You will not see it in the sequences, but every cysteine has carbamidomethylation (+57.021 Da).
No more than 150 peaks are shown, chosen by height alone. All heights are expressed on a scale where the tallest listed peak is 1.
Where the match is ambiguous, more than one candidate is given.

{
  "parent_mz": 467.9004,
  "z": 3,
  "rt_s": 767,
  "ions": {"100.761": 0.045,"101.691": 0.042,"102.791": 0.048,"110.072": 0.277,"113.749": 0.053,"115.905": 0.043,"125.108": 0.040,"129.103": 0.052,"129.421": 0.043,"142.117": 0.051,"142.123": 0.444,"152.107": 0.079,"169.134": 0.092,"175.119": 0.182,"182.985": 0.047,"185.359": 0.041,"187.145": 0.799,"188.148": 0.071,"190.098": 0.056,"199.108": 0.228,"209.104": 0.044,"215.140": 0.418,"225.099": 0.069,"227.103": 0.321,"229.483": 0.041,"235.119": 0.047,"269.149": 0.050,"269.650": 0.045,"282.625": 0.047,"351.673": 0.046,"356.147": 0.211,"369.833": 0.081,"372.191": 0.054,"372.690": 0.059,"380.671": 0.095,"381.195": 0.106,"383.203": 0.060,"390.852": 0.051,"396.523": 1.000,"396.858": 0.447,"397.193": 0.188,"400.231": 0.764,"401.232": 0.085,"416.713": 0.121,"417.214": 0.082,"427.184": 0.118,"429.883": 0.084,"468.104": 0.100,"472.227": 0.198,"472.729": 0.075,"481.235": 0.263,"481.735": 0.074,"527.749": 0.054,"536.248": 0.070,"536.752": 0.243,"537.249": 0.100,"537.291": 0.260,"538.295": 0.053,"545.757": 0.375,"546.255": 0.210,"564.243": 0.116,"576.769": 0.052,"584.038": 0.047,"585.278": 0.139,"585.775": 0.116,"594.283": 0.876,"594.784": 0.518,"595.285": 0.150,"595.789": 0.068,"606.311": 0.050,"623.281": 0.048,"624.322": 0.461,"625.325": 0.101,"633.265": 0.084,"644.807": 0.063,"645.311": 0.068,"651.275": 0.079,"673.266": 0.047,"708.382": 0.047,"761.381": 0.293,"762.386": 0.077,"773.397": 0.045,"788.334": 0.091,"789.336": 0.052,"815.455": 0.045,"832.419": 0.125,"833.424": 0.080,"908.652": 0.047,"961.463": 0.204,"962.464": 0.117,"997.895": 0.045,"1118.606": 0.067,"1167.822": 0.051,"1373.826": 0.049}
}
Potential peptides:
1. ITPEEAHSHPQR - secure
Modified residues: none
Monoisotopic mass: 1400.6797 Da
Explained intensity: 80%
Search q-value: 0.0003
Taxon: Mycobacterium tuberculosis
Measured neutral mass: 1400.679 Da
Peak identities: [(110.072, "imm(H)"), (175.119, "y1"), (187.145, "a2"), (188.148, "a2 iso1"), (199.108, "TP internal"), (209.104, "AH internal"), (215.140, "b2"), (225.099, "HS internal"), (227.103, "PE internal"), (235.119, "HP internal"), (269.149, "y4^2"), (356.147, "PEE internal"), (372.191, "y6-H2O^2"), (381.195, "y6^2"), (383.203, "y3-NH3"), (396.523, "y10^3"), (396.858, "y10^3 iso1"), (397.193, "y10^3 iso2"), (400.231, "y3"), (401.232, "y3 iso1"), (416.713, "y7^2"), (417.214, "y7^2 iso1"), (427.184, "PEEA internal"), (472.227, "y8-H2O^2"), (472.729, "y8-H2O^2 iso1"), (481.235, "y8^2"), (481.735, "y8^2 iso1"), (536.752, "y9-H2O^2"), (537.249, "y9-H2O^2 iso1"), (537.291, "y4"), (538.295, "y4 iso1"), (545.757, "y9^2"), (546.255, "y9^2 iso1"), (564.243, "PEEAH internal"), (585.278, "y10-H2O^2"), (585.775, "y10-H2O^2 iso1"), (594.283, "y10^2"), (594.784, "y10^2 iso1"), (595.285, "y10^2 iso2"), (595.789, "y10^2 iso3"), (606.311, "y5-H2O"), (624.322, "y5"), (625.325, "y5 iso1"), (644.807, "y11^2"), (645.311, "y11^2 iso1"), (651.275, "PEEAHS internal"), (761.381, "y6"), (762.386, "y6 iso1"), (832.419, "y7"), (833.424, "y7 iso1"), (961.463, "y8"), (962.464, "y8 iso1")]

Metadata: The study covers Homo sapiens and Mycobacterium tuberculosis H37Rv. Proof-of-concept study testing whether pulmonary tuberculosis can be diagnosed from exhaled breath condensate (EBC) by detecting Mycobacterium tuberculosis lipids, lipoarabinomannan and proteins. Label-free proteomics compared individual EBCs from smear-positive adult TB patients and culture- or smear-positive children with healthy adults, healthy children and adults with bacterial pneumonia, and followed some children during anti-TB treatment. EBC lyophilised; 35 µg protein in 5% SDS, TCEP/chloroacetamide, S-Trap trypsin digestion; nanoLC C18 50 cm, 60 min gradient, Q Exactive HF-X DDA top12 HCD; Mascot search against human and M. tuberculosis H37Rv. Conditions of this sample: material: exhaled breath condensate; extract: total protein, trypsin digest. Protein cleavage by trypsin. Acquired on Q Exactive HF-X.